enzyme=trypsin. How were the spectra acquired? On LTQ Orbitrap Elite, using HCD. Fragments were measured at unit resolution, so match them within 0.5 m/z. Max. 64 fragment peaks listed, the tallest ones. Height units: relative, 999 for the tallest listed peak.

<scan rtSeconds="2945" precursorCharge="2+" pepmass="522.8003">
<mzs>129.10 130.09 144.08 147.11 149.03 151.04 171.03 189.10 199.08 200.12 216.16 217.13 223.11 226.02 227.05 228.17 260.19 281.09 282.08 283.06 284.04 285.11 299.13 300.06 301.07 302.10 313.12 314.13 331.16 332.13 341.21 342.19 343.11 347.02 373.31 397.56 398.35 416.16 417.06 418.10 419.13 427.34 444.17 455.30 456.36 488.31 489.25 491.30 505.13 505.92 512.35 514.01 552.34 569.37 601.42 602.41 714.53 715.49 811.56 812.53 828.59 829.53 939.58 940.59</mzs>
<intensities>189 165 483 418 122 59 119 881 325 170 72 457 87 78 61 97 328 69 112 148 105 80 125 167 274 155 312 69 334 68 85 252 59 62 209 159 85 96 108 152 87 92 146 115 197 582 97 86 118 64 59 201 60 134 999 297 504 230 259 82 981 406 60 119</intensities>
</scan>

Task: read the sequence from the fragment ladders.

From precursor m/z 522.8003 and charge 2+, the neutral mass comes to 1043.586 Da.

y fragments, read from the C-terminus, starting with one water and one proton (19.018):
y1 147.11: +128.09 = K/Q
y2 260.19: +113.08 = L/I
y3 373.31: +113.12 = L/I
y4 488.31: +115.00 = D
y5 601.42: +113.11 = L/I
y6 714.53: +113.11 = L/I
y7 828.59: +114.06 = N
Step from the last y ion to MH+: 216.00 = a gap that could be C + L/I, or D + T, or E + S

The b-ion series, read from the N-terminus, with a start of 1.007 (one proton):
b2 217.13: +216.12 = a gap that could be C + L/I, or D + T, or E + S
b3 331.16: +114.03 = N
b4 444.17: +113.01 = L/I

Combined: [216.12]NLLDLL(K/Q). These steps give only the mass of each gap. L stands for leucine or isoleucine, which have the same mass.

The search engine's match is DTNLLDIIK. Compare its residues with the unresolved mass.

216.12 Da is DT, whose residues add up to 216.075.
Whole peptide: calculated 1043.586 Da, measured 1043.586.

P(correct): 0.99
Labelled peaks: y1+ +K (147.11), y2+ +I (260.19), y3+ +I (373.31), y4+ +D (488.31), y5+ +L (601.42), y6+ +L (714.53), y7+ +N (828.59), b2+ +DT (217.13), b3+ +N (331.16), b4+ +L (444.17), y1-H2O+ (129.10), y7-NH3+ (811.56), b2-H2O+ (199.08), b3-H2O+ (313.12), a2+ (189.10), precursor-H2O++ (514.01), y4+ 13C (489.25), y5+ 13C (602.41), y6+ 13C (715.49), y7-NH3+ 13C (812.53), y7+ 13C (829.53)